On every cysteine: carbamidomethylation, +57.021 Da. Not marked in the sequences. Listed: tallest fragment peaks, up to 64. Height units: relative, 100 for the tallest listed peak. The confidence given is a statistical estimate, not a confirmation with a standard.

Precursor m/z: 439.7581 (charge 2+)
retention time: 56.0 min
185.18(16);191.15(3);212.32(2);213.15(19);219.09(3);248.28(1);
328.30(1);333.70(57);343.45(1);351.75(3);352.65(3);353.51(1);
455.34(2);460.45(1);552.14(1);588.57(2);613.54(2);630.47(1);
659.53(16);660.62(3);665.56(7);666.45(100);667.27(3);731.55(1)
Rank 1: VIPEIDGK(+8) (weak, 60%)
Peak assignments:
185.18(16) = a2;191.15(3) = ?;212.32(2) = ?;213.15(19) = b2;219.09(3) = ?;248.28(1) = ?;
328.30(1) = ?;333.70(57) = y6++;343.45(1) = ?;351.75(3) = ?;352.65(3) = ?;353.51(1) = ?;
455.34(2) = ?;460.45(1) = ?;552.14(1) = ?;588.57(2) = ?;613.54(2) = ?;630.47(1) = ?;
659.53(16) = ?;660.62(3) = ?;665.56(7) = ?;666.45(100) = y6;667.27(3) = ?;731.55(1) = ?

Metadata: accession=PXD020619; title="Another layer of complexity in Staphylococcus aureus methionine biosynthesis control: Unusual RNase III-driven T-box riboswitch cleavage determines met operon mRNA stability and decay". Taxonomy: Staphylococcus aureus subsp. aureus str. Newman. The digesting enzyme was trypsin. Acquired with CID fragmentation. Expect fragment mass errors of up to 0.5 m/z.